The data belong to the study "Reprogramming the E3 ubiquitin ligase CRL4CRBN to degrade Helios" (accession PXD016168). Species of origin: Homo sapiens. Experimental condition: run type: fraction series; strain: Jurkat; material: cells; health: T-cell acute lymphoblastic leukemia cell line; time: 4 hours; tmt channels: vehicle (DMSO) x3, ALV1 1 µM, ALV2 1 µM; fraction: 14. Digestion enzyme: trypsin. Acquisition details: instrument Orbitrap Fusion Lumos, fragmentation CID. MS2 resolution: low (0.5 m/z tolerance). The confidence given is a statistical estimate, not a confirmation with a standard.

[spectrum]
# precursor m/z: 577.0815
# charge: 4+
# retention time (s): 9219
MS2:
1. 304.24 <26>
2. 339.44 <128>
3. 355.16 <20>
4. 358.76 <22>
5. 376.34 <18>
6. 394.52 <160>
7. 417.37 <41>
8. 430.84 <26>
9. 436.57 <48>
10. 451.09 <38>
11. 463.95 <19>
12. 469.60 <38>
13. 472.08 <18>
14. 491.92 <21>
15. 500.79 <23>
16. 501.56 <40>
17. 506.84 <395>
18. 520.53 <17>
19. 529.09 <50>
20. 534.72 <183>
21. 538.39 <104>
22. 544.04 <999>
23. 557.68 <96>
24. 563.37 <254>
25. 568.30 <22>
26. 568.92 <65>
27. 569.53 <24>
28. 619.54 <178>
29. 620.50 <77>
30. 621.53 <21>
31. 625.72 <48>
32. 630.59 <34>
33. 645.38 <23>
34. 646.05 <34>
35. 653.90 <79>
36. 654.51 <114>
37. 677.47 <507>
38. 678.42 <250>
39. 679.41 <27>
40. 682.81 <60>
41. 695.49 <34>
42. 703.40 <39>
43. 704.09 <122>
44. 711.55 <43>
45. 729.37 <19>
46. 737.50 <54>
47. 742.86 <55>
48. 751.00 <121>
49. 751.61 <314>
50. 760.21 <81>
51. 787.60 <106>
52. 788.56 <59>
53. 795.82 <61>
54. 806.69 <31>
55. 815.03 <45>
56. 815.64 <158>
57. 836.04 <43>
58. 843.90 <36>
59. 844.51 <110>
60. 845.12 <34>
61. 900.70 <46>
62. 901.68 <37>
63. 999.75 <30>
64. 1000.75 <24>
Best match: [TMT6plex]-YLLPAIVHINHQPYLER
Chance of being right: 99%
Other contenders: none found
Calculated monoisotopic mass: 2304.2946 Da
Bond coverage: 8 of 16
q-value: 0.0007
Protein match: Probable ATP-dependent RNA helicase DDX17 (DDX17, Q92841)
Peptide ends: one end was not made by the enzyme
Residues the ladder does not order: Y1-L3, P4-A5, I6-V7, N10-Q12, P13-Y14, E16-R17
Matched peaks:
y2: 304.24
y5++: 339.44
b5++ or y6-H2O++: 394.52
y3: 417.37
y8++: 529.09
b12+++: 544.04
y4-NH3 or y14+++: 563.37
b8++: 568.92
b3: 619.54
b3 isotope: 620.50
b9++: 625.72
y10++: 653.90
y5: 677.47
y5 isotope: 678.42
b11++ or y12-H2O++: 751.00
y12++: 760.21
b5: 787.60
b12++: 815.03
b7: 999.75